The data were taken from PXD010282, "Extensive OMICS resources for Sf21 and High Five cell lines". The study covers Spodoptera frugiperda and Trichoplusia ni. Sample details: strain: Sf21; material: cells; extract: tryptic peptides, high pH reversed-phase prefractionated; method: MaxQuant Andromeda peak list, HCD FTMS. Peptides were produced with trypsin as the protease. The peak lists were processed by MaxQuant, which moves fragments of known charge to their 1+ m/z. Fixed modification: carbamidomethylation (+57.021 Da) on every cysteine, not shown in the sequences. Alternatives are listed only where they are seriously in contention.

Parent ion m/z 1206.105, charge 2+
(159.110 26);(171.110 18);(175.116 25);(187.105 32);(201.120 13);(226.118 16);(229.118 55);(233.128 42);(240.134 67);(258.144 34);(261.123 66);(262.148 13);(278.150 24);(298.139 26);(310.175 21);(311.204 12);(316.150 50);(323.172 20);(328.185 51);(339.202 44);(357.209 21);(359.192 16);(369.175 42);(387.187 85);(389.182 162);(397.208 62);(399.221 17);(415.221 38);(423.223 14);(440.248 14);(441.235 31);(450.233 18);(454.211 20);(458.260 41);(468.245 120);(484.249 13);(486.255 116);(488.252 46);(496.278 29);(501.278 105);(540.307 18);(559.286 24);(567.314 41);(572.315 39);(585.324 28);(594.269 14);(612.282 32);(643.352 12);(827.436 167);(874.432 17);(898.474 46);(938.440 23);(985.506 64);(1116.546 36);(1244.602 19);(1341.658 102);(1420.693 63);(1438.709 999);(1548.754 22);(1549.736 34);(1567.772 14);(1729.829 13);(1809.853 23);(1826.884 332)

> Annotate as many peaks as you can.
b2 171.110 | y1 175.116 | internal QP 226.118 | internal VE 229.118 | internal PY-CO 233.128 | b3-H2O 240.134 | b3 258.144 | internal PY 261.123 | y2 262.148 | internal SVE-H2O 298.139 | internal VEV-H2O 310.175 | internal SVE 316.150 | internal QPP 323.172 | internal VEV 328.185 | b4-H2O 339.202 | b4 357.209 | internal ASVE 387.187 | internal PYQ 389.182 | internal SVEV 415.221 | internal PPQM 454.211 | a5 458.260 | b5-H2O 468.245 | y5-NH3 484.249 | b5 486.255 | internal VPYQ 488.252 | y5 501.278 | b6-H2O 567.314 | y6 572.315 | b6 585.324 | internal PPQMSA 612.282 | y7 643.352 | y9 827.436 | y10 898.474 | y11 985.506 | y12 1116.546 | y13 1244.602 | y14 1341.658 | y15-H2O 1420.693 | y15 1438.709 | y16-H2O 1548.754 | y16-NH3 1549.736 | y17 1729.829 | y18-NH3 1809.853 | y18 1826.884

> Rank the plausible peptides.
  VASVEVPYQPPQMSAPSAAPAASR	very high, 99%

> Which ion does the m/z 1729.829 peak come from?
What appears at m/z 1729.829 is y17, namely the last 17 residues (YQPPQMSAPSAAPAASR), charge 1+.